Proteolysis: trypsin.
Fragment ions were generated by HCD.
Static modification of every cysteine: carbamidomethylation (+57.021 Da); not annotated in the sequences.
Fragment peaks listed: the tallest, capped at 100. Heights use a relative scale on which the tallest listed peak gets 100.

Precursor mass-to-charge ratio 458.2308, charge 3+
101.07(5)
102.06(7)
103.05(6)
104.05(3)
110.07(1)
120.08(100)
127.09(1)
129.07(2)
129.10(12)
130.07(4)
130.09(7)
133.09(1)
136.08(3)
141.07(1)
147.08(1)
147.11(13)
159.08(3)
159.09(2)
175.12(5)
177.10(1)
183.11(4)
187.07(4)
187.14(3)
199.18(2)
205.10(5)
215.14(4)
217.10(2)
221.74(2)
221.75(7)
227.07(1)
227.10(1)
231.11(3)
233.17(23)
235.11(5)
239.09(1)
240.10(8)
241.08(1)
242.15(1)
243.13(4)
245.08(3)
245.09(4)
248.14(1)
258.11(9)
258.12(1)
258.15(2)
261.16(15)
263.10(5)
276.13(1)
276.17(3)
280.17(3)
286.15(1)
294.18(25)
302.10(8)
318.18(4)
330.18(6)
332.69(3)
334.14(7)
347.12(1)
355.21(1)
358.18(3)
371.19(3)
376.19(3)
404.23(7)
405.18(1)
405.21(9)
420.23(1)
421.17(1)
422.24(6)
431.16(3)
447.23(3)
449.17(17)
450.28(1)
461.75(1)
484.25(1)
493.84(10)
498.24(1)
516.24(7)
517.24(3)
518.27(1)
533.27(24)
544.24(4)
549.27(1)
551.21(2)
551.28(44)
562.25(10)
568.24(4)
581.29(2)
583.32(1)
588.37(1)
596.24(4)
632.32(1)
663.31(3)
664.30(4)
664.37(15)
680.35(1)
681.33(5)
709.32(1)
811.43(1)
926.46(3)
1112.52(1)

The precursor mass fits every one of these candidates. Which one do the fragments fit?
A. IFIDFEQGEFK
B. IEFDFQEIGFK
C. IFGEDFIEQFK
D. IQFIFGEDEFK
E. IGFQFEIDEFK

Pick C, IFGEDFIEQFK.

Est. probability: 99%
Explained peaks: {"imm Q": 101.07, "imm E": 102.06, "imm F": 120.08, "y1-18": 129.10, "y1-17": 130.09, "y1": 147.11, "int. GE-28": 159.08, "int. FG-28": 177.10, "int. GE": 187.07, "int. FG": 205.10, "int. IE-28": 215.14, "int. ED-18": 227.07, "a2": 233.17, "int. DF-28": 235.11, "int. EQ-18": 240.10, "int. IE": 243.13, "int. ED": 245.08, "int. QF-28": 248.14, "int. EQ": 258.11, "b2": 261.16, "int. DF": 263.10, "int. QF": 276.13, "y2-18": 276.17, "y2": 294.18, "int. GED": 302.10, "b3": 318.18, "y5^2+": 332.69, "int. FGE": 334.14, "int. IEQ": 371.19, "int. DFI": 376.19, "y3-18": 404.23, "int. EQF": 405.18, "y3-17": 405.21, "y3": 422.24, "b4": 447.23, "int. FGED": 449.17, "y4-18": 533.27, "b5-18": 544.24, "y4": 551.28, "b5": 562.25, "y5": 664.37, "a6": 681.33, "b6": 709.32, "y6": 811.43, "y7": 926.46, "y9": 1112.52}